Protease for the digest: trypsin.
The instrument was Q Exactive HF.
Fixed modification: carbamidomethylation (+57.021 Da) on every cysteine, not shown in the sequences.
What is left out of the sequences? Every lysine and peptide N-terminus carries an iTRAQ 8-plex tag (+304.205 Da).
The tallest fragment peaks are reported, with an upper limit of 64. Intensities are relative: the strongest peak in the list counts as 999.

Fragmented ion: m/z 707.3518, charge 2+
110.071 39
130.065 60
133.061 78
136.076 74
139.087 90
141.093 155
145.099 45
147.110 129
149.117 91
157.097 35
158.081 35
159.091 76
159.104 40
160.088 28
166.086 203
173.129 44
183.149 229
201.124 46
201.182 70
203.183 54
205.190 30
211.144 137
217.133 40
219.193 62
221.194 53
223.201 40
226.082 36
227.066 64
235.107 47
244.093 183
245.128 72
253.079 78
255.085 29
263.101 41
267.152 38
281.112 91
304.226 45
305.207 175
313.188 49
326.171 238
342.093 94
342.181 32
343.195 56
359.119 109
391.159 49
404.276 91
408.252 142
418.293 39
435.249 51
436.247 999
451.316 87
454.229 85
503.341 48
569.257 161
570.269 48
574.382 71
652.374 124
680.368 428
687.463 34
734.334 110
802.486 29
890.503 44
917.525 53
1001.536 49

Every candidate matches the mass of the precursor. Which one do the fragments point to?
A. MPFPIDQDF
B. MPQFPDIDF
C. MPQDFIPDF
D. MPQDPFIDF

MPFPIDQDF (A). Tally of matched b and y ions: 6 for A, 3 for B, 3 for C and 3 for D.

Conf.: 98%
Assignments: 166.09 [y1]; 263.10 [y2-H2O]; 281.11 [y2]; 326.17 [internal PID]; 342.18 [internal PFP]; 359.12 [internal DQD]; 391.16 [y3-H2O]; 408.25 [a1]; 436.25 [b1]; 454.23 [internal PIDQ]; 569.26 [internal PIDQD]; 652.37 [a3]; 680.37 [b3]; 734.33 [y6]; 890.50 [b5]